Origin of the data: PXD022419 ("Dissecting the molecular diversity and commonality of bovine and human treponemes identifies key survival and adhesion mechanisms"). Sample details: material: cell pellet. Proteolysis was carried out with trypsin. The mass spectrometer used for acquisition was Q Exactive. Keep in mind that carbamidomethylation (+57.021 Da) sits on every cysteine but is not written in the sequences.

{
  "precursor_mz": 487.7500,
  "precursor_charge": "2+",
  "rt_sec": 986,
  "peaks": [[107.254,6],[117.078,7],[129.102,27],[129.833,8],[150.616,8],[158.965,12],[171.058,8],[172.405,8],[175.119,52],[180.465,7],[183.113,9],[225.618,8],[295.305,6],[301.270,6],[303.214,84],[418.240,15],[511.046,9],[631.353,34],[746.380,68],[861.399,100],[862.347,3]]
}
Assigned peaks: 175.119 y1; 303.214 y2; 418.240 y3; 631.353 y5; 746.380 y6; 861.399 y7
Match: IDDNVDKR, 99%
PTMs: none
Molecular formula: C39H67N13O16
Precursor mass error: +2.6 ppm
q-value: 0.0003
Precursor neutral mass: 973.485 Da